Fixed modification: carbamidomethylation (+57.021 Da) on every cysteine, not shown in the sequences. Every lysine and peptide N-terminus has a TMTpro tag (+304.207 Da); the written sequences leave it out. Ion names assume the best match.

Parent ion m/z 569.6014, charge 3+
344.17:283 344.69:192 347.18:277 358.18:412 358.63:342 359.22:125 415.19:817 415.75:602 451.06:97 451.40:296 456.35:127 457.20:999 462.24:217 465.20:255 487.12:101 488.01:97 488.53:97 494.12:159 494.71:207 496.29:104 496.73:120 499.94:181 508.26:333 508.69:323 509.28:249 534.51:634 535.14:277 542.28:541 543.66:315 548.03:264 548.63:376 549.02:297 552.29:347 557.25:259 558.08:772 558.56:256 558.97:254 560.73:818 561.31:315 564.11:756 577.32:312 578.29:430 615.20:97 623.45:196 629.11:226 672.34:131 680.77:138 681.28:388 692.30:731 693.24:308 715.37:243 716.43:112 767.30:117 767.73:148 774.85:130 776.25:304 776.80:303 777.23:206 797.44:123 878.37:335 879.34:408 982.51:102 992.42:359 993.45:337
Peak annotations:
| m/z | ion |
|---|---|
| 347.18 | y3 |
| 462.24 | y4 |
| 577.32 | y5 |
| 692.30 | y6 |
| 878.37 | y7 |
| 992.42 | y8 |
| 496.73 | y8^2+ |
| 465.20 | b1 |
| 578.29 | b2 |
| 715.37 | b3 |
| 358.18 | b3^2+ |
| 508.26 | b5^2+ |
| 623.45 | b7^2+ |
| 681.28 | b8^2+ |
| 415.19 | b4^2+ or y10^3+ |
| 693.24 | y6 isotope |
| 716.43 | b3 isotope |
Proposed sequence: CLHNWDDDTAR [high, 99%]
Calculated monoisotopic mass: 1705.7803 Da
Explained intensity: 30%
Bond coverage: 8 of 10
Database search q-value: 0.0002
Taxon: Streptomyces formicae
Neutral mass: 1705.782 Da

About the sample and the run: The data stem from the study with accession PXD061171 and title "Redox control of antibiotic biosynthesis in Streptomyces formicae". The sample was prepared from Streptomyces formicae. Proteins were subjected to digestion with trypsin. Instrument: Orbitrap Eclipse, CID. Low-resolution MS/MS; allow 0.5 m/z on fragment masses.